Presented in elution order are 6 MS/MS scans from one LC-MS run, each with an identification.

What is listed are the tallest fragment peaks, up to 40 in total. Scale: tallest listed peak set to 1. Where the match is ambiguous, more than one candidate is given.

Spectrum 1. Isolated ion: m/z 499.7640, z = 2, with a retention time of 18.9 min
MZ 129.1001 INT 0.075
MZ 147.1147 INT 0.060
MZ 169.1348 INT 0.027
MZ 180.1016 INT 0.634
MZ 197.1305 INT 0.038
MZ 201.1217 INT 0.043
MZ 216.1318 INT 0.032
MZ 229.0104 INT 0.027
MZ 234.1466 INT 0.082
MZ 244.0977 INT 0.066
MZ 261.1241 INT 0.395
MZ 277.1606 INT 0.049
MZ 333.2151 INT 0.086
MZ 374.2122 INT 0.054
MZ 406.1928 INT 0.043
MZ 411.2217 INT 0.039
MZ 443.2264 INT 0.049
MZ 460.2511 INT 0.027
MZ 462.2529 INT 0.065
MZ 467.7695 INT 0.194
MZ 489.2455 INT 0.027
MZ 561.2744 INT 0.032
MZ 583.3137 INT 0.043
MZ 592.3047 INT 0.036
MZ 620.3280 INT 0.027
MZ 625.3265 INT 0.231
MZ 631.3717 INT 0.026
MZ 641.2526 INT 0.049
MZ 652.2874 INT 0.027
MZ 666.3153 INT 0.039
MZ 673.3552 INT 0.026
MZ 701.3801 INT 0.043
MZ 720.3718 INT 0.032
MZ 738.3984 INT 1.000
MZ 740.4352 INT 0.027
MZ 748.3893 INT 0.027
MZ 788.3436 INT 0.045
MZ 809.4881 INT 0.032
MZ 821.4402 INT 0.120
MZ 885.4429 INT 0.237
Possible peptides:
* LM(ox)IYEVSK | almost certain
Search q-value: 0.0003
Protein: Immunoglobulin lambda variable 2-8 (IGLV2-8, P01709)
Assignments:
147.1147,y1
197.1305,b2-CH4SO
216.1318,y2-H2O
234.1466,y2
261.1241,b2
333.2151,y3
374.2122,b3
443.2264,y7^2+
462.2529,y4
467.7695,precursor-CH4SO^2+
625.3265,y5
666.3153,b5
738.3984,y6
821.4402,y7-CH4SO
885.4429,y7

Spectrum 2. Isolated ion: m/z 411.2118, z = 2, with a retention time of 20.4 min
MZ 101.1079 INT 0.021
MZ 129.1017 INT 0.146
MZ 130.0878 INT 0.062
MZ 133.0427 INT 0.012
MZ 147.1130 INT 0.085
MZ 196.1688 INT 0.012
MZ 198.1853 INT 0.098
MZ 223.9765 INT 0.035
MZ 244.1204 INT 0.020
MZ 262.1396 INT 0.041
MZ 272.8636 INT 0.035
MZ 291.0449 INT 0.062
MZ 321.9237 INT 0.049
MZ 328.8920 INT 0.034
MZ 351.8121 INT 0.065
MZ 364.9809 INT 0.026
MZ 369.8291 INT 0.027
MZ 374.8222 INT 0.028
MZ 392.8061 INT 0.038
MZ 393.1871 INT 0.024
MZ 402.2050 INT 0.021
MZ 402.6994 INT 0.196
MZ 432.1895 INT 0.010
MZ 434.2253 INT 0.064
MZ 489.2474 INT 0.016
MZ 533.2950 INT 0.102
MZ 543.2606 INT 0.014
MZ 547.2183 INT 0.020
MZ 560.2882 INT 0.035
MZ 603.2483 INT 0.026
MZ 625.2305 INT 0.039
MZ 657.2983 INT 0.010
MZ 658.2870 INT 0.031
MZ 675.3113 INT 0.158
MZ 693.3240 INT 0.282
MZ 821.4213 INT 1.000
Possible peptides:
* KC(cam)VTADK | almost certain
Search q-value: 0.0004
Protein: Mucin-2 (MUC2, Q02817)
Assignments:
101.1079,a1
129.1017,y1-H2O
130.0878,y1-NH3
133.0427,C(cam) immonium
147.1130,y1
262.1396,y2
402.2050,precursor-H2O^2+
402.6994,precursor-NH3^2+
432.1895,int C(cam)VTA
434.2253,y4
489.2474,b4
533.2950,y5
543.2606,b5-NH3
560.2882,b5
657.2983,b6-H2O
658.2870,b6-NH3
675.3113,b6
693.3240,y6
821.4213,precursor

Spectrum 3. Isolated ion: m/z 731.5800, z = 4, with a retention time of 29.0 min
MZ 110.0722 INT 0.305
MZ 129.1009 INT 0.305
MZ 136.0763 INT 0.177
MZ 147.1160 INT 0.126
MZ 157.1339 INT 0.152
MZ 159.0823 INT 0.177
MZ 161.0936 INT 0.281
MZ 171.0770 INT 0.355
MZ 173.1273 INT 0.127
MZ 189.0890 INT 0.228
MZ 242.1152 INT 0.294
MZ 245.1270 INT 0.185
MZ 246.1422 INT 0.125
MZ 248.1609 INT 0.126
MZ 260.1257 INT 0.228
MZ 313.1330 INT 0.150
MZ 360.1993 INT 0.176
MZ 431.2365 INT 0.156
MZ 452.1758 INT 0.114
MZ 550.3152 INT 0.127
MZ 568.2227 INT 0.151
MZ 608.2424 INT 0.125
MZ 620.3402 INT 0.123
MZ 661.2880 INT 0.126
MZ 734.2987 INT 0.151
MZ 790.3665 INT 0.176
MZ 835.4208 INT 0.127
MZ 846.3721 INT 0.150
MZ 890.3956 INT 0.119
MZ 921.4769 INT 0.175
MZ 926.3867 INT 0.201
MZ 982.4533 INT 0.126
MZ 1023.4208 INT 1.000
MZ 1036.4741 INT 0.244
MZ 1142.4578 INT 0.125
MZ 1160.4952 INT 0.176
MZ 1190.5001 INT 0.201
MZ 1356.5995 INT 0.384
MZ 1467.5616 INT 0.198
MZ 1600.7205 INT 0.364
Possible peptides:
* TSALSAKSC(cam)ESNSPFPVHPGTAEC(cam)C(cam)TK | highly likely
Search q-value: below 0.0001
Protein: Vitamin D-binding protein (GC, P02774)
Assignments:
110.0722,H immonium
129.1009,y1-H2O
161.0936,a2
171.0770,b2-H2O
189.0890,b2
242.1152,b3-H2O
245.1270,int PF
248.1609,y2
260.1257,b3
568.2227,y4
926.3867,y8
1023.4208,y9
1142.4578,y10-H2O
1160.4952,y10
1356.5995,y12
1600.7205,y14

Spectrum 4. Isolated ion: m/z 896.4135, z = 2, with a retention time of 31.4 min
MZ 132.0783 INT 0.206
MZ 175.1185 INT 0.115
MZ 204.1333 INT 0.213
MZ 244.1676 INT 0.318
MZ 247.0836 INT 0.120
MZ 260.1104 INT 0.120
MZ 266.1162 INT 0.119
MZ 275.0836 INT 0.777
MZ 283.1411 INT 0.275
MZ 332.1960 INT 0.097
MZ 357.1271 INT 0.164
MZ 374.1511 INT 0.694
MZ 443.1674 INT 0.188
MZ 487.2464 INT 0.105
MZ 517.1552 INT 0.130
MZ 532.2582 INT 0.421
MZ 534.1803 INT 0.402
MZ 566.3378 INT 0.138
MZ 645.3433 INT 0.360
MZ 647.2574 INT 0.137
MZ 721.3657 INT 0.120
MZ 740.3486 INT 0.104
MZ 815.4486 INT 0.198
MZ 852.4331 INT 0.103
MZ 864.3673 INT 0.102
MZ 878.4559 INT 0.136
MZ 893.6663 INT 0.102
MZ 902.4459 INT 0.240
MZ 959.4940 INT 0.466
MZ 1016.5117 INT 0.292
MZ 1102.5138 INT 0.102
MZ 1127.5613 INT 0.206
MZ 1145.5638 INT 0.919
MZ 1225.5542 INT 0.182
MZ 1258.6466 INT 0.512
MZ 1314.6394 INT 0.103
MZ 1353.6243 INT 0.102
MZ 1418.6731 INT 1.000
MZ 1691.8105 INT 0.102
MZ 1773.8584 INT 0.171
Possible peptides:
* NC(cam)VC(cam)LEGGSGIIC(cam)QPK | almost certain
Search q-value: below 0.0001
Protein: Mucin-2 (MUC2, Q02817)
Assignments:
244.1676,y2
247.0836,a2
275.0836,b2
357.1271,b3-NH3
374.1511,b3
517.1552,b4-NH3
532.2582,y4
534.1803,b4
645.3433,y5
647.2574,b5
815.4486,y7
959.4940,y9
1016.5117,y10
1127.5613,y11-H2O
1145.5638,y11
1258.6466,y12
1418.6731,y13
Likely co-fragmented peptide: VPLQQNFQDNQFQGK/2 at m/z 895.94, with y2 204.1333, y3 332.1960, y6 721.3657, y10 1225.5542, y11 1353.6243, y14 1691.8105

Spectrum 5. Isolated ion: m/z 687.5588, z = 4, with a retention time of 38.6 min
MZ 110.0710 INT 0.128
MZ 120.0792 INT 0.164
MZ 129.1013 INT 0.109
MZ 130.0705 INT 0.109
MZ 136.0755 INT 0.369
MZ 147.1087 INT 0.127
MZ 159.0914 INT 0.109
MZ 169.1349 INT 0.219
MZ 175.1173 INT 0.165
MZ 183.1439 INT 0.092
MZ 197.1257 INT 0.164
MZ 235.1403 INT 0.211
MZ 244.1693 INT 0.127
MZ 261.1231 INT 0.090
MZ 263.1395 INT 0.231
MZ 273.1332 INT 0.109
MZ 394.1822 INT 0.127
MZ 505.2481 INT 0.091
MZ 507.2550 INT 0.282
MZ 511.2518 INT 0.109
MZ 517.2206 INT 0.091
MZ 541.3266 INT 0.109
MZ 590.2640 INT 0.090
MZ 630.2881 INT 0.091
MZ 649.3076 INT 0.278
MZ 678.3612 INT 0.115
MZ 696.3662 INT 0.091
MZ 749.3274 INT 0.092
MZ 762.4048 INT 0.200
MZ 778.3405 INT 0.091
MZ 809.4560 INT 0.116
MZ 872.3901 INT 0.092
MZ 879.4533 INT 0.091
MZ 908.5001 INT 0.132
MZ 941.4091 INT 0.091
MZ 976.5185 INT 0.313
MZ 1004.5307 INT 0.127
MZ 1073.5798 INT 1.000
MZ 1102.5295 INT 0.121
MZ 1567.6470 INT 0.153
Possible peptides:
* YVMLPVADQYDC(cam)ITHYEGSTC(cam)PK | highly likely
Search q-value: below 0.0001
Protein: Haptoglobin-related protein (HPR, P00739)
Assignments:
110.0710,H immonium
129.1013,y1-H2O
136.0755,Y immonium
235.1403,a2
244.1693,y2
263.1395,b2
394.1822,b3
505.2481,y4
507.2550,b4
511.2518,int PVADQ
590.2640,y10^2+
649.3076,y6
778.3405,y7
941.4091,y8
1567.6470,y13

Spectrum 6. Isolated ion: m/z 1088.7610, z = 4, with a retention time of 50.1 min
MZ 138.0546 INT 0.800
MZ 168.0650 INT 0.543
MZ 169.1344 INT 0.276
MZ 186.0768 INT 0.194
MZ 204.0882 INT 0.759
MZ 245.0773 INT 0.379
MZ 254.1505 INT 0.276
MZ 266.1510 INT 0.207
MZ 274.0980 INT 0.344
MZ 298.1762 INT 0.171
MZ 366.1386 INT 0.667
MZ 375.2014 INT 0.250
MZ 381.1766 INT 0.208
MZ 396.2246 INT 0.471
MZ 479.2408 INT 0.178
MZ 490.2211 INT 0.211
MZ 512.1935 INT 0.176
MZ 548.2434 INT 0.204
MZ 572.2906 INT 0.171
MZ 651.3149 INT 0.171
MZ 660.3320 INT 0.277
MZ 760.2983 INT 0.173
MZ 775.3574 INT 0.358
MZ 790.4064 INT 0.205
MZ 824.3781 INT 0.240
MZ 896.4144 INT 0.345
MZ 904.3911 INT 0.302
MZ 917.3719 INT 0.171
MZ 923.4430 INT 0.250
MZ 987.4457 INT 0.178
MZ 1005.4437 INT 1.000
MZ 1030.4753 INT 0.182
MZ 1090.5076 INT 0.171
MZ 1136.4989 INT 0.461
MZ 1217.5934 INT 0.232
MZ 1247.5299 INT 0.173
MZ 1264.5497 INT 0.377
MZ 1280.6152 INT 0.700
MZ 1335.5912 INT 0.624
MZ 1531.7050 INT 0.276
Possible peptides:
* EDIPPADLSDQVPDTESETRILLQGTPVAQMTEDAVDAER | highly likely
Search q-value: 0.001
Protein: Complement C3 (C3, P01024)
Assignments:
245.0773,b2
266.1510,int PPA
298.1762,int TPV
375.2014,y3
381.1766,int PPAD
396.2246,int PVAQ
490.2211,y4
660.3320,y6
775.3574,y7
904.3911,y8
987.4457,y9-H2O
1005.4437,y9
1136.4989,y10
1247.5299,y11-NH3
1264.5497,y11
1280.6152,b12
1335.5912,y12
1531.7050,y14

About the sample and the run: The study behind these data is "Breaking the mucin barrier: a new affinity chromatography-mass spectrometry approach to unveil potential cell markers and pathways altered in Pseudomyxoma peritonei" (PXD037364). Species in the dataset: Homo sapiens and Trypanosoma cruzi cruzi. Mucin homogenised, Con A then albumin/IgG depletion columns, acetone precipitation, EasyPep trypsin digestion; nanoLC on TripleTOF 6600+, pooled DDA runs for spectral library, samples by SWATH DIA. Proteins were subjected to digestion with trypsin. The mass spectrometer was TripleTOF 6600.